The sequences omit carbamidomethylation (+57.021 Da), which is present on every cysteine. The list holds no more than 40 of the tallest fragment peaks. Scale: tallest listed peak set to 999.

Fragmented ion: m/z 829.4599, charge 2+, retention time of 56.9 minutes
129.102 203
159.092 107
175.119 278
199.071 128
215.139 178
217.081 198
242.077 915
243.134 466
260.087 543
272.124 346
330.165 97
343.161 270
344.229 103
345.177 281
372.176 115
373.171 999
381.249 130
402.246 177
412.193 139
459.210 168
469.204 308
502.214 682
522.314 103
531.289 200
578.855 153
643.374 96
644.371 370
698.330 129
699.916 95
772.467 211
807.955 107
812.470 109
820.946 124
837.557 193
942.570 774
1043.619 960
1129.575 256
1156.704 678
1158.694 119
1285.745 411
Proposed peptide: [Carbamyl]-SELELTLGKLEQVR
Confidence in the match: 0.99
Mods: carbamylation on the N-terminus; Molecular formula: C71H124N20O25; Explained intensity: 75%; Order taken from the database: S1-E2, L7-G8, Q12-V13
Fragment assignments:
ion	m/z
b3	373.17
y9	1043.62
b2-H2O	242.08
y8	942.57
b4	502.21
y10	1156.70
b2	260.09
internal EL	243.13
y11	1285.75
y5	644.37
a3	345.18
y1	175.12
y6	772.47
y4	531.29
internal LT	215.14
y3	402.25
y10++	578.86
b6-H2O	698.33
precursor-NH3++	820.95
internal ELE	372.18
y9++	522.31
y11++	643.37
y12++	699.92

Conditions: Sample source (organism): Homo sapiens. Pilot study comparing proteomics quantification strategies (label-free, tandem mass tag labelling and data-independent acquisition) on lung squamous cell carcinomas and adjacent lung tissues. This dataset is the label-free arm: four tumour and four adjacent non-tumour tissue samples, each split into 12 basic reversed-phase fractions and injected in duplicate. Sample details: material: lung tissue; clinical group: lung squamous cell carcinoma tumor; method: label-free LC-MS/MS, Q Exactive, basic reversed-phase fractionation; fraction: bRPLC fraction 07. Digest: trypsin. Fragmented using HCD.